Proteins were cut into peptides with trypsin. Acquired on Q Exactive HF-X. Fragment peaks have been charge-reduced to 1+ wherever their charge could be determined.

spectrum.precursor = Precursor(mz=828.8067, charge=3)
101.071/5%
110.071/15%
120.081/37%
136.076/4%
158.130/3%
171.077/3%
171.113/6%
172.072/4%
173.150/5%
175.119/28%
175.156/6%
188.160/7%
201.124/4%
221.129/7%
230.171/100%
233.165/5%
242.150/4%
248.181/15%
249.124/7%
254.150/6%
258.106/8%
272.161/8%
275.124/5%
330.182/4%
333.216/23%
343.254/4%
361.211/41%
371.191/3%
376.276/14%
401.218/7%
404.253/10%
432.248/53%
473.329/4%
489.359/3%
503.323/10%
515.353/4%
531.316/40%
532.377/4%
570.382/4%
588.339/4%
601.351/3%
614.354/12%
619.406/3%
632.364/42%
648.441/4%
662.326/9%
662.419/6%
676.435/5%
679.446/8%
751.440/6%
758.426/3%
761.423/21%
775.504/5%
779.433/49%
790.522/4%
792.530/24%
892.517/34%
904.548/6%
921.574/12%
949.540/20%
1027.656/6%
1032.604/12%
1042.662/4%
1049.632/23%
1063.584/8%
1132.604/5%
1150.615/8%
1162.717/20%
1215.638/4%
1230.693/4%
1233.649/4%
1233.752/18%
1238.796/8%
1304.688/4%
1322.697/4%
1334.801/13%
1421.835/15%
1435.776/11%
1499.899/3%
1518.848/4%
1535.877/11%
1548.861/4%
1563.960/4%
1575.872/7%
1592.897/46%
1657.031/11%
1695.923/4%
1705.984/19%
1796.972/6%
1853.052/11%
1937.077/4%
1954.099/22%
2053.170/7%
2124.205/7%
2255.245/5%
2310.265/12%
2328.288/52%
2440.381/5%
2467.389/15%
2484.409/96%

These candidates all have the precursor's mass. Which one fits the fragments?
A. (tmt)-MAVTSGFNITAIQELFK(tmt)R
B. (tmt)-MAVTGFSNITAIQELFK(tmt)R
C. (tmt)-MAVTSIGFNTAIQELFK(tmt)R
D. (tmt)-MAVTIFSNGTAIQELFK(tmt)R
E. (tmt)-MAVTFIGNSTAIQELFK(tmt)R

The answer is (tmt)-MAVTFIGNSTAIQELFK(tmt)R, option E. Matches (b and y ions) = 21 for A, 21 for B, 21 for C, 23 for D and 28 for E.

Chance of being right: 99%
Peaks accounted for:
* 101.071 = Q immonium
* 120.081 = F immonium
* 171.113 = int(AV)
* 172.072 = int(GN)
* 175.119 = y1
* 201.124 = int(VT)
* 221.129 = int(TF-CO)
* 230.171 = tag ion
* 242.150 = int(IQ)
* 249.124 = int(TF)
* 254.150 = int(AVT-H2O)
* 272.161 = int(AVT)
* 333.216 = a1
* 361.211 = b1
* 371.191 = int(IQE)
* 404.253 = a2
* 432.248 = b2
* 503.323 = a3
* 515.353 = y2-NH3
* 531.316 = b3
* 532.377 = y2
* 614.354 = b4-H2O
* 632.364 = b4
* 662.419 = y3-NH3
* 679.446 = y3
* 751.440 = a5
* 761.423 = b5-H2O
* 775.504 = y4-NH3
* 779.433 = b5
* 792.530 = y4
* 892.517 = b6
* 904.548 = y5-NH3
* 921.574 = y5
* 949.540 = b7
* 1032.604 = y6-NH3
* 1049.632 = y6
* 1063.584 = b8
* 1132.604 = b9-H2O
* 1150.615 = b9
* 1162.717 = y7
* 1233.649 = b10-H2O
* 1233.752 = y8
* 1304.688 = b11-H2O
* 1322.697 = b11
* 1334.801 = y9
* 1421.835 = y10
* 1435.776 = b12
* 1518.848 = y11-NH3
* 1535.877 = y11
* 1575.872 = y12-NH3
* 1592.897 = y12
* 1705.984 = y13
* 1853.052 = y14
* 1937.077 = y15-NH3
* 1954.099 = y15
* 2053.170 = y16
* 2124.205 = y17
* 2484.409 = precursor